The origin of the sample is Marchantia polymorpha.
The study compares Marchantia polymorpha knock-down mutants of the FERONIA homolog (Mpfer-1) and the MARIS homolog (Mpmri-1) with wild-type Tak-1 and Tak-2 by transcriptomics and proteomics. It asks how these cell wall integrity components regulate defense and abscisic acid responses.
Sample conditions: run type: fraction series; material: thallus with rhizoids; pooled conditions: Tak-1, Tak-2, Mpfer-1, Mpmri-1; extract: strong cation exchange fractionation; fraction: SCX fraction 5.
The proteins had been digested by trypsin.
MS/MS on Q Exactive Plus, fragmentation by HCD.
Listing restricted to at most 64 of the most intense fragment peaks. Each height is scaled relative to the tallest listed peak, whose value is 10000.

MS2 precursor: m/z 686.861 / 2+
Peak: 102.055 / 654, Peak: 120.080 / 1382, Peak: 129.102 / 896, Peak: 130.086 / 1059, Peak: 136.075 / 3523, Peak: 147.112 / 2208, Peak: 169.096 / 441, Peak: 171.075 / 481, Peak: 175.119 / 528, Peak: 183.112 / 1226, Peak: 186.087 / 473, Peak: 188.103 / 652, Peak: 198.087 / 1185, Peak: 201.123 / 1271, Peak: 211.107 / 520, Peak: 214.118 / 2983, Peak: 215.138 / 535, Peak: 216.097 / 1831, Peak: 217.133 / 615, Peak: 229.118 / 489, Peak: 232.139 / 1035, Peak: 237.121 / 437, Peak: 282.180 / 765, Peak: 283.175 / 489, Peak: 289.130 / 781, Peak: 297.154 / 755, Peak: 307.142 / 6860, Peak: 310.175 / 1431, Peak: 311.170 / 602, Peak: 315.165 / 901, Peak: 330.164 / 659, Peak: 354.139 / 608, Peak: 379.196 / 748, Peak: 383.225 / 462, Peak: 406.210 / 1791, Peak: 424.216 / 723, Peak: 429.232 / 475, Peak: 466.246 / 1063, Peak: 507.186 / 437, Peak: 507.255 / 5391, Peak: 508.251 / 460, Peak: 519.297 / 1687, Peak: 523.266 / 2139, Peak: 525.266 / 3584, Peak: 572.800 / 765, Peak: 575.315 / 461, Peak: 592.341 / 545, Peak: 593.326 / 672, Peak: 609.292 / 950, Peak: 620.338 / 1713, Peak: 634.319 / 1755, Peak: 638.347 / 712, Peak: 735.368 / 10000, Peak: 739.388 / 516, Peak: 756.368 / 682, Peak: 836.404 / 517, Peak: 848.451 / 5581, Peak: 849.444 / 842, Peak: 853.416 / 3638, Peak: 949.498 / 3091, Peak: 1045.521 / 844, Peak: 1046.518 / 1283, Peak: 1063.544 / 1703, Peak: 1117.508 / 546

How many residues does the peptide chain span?
It has 12 residues.

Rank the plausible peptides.
[Gln->pyro-Glu]-QVVNTITDLVC[Carbamidomethyl]K
Match confidence: very high, 99%
Other possibilities: n/a

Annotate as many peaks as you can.
147.11 -> y1, 307.14 -> y2, 406.21 -> y3, 519.30 -> y4, 634.32 -> y5, 735.37 -> y6, 848.45 -> y7, 949.50 -> y8, 1063.54 -> y9, 211.11 -> b2, 310.18 -> b3, 424.22 -> b4, 525.27 -> b5, 638.35 -> b6, 739.39 -> b7, 129.10 -> y1-H2O, 130.09 -> y1-NH3, 289.13 -> y2-H2O, 466.25 -> y8-H2O^2, 1045.52 -> y9-H2O, 1046.52 -> y9-NH3, 523.27 -> y9-H2O^2, 572.80 -> y10-H2O^2, 507.26 -> b5-H2O, 620.34 -> b6-H2O, 836.40 -> b8-H2O, 183.11 -> a2, 282.18 -> a3, 188.10 -> int. NT-CO, 198.09 -> int. NT-H2O, 201.12 -> int. DL-CO, 214.12 -> int. VN, 215.14 -> int. TI, 216.10 -> int. NT, 229.12 -> int. DL, 297.15 -> int. VNT-H2O, 315.17 -> int. VNT, 330.16 -> int. ITD, 429.23 -> int. TDLV

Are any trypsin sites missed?
No.

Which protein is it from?
Pyrophosphate--fructose 6-phosphate 1-phosphotransferase subunit beta (PFP-BETA, A0A176W3Q8), residues 306 to 317.

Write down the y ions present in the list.
y1, y2, y3, y4, y5, y6, y7, y8 and y9.